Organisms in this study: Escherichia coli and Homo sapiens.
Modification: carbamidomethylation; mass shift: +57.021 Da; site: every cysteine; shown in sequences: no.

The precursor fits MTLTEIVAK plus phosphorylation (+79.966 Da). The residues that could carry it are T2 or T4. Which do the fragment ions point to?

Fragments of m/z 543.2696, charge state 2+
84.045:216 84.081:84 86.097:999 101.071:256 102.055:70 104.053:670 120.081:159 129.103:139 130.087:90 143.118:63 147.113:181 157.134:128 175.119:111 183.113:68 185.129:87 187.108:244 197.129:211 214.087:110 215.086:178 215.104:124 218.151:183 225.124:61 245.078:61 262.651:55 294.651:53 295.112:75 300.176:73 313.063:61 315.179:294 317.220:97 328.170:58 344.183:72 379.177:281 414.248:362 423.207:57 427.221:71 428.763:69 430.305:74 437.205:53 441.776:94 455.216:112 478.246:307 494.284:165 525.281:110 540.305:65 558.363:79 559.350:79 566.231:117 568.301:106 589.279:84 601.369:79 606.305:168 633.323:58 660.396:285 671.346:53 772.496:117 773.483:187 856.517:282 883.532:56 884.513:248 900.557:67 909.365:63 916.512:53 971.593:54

site: T2 | peptide: MT[Phospho]LTEIVAK. T2, not T4, is consistent with b2 at 313.063, y6 at 660.396 and y7 at 773.483.

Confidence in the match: confident, 99%
Annotation: 84.045 imm(E-H2O); 84.081 imm(K-NH3); 86.097 imm(L/I); 102.055 imm(E); 104.053 imm(M); 129.103 y1-H2O; 130.087 y1-NH3; 147.113 y1; 215.086 b2-H3PO4; 218.151 y2; 313.063 b2; 317.220 y3; 328.170 b3-H3PO4; 344.183 int. LTE; 428.763 y8-H3PO4++; 430.305 y4; 494.284 parent-H3PO4++; 559.350 y5; 660.396 y6; 671.346 b6-H3PO4; 773.483 y7; 856.517 y8-H3PO4